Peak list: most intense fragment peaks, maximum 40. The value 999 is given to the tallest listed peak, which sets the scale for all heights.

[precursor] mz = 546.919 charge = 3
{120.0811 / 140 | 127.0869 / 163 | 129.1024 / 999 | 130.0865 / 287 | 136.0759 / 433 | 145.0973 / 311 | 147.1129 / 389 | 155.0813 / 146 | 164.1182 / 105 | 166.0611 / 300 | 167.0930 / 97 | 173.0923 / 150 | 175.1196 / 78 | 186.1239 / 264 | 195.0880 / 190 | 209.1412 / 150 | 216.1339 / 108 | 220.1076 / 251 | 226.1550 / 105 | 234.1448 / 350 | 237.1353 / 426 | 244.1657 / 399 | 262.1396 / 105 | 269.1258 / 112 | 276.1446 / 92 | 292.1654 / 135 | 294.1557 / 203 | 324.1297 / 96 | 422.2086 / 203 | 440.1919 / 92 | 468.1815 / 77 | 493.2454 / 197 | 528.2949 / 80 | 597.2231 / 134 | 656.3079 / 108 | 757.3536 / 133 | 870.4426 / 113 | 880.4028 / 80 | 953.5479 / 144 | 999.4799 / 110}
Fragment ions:
147.1129: y1 +K
234.1448: y2 +S
422.2086: y4 +GM
493.2454: y5 +A
656.3079: y6 +Y
757.3536: y7 +T
870.4426: y8 +L
999.4799: y9 +E
173.0923: b2 +AT
129.1024: y1-H2O
130.0865: y1-NH3
216.1339: y2-H2O
155.0813: b2-H2O
145.0973: a2
324.1297: int. GHE
136.0759: immonium Y
ID: ATDSAGHELTYAGMSK (very strong, 99%)
Modifications: none; Formula: C68H107N19O26S; Calculated mass: 1637.7355 Da; Bonds covered: 9 of 15; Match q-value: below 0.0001; Protein: Leucine--tRNA ligase (leuS, B4EV14); Location: 604-619; Taxon: Proteus mirabilis; Order taken from the database: A1-T2, D3-H7, G13-M14

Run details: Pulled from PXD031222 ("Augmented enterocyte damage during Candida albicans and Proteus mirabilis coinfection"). The study's record names Candida albicans and Proteus mirabilis HI4320. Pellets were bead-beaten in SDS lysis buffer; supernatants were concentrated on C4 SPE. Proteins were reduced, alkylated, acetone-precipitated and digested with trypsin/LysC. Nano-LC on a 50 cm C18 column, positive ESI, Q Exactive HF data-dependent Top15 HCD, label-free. Conditions of this sample: strain: HI4320; medium: KBM cell culture medium; treatment: none (unconditioned medium); time: 5 h. Digestion enzyme: trypsin. Analysis was carried out on Q Exactive HF.